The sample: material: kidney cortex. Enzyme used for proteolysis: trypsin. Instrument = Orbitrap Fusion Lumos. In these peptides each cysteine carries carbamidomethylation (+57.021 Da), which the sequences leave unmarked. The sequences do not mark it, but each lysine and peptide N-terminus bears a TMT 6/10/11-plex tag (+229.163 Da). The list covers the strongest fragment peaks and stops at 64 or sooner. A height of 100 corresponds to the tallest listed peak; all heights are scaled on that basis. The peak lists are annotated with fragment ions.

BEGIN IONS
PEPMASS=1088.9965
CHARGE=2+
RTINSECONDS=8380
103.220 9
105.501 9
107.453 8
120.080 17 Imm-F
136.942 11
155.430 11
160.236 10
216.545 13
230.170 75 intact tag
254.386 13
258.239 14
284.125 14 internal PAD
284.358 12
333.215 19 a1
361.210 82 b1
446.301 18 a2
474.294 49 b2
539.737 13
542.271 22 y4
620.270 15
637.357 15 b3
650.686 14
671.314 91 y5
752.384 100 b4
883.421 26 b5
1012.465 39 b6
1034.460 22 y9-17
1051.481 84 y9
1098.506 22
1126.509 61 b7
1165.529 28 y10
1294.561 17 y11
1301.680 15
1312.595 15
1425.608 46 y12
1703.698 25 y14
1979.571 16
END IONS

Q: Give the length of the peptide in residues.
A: Peptide length = 16 residues.

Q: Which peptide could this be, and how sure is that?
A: MLYDMENPPADEYFGR
Reliability: 0.99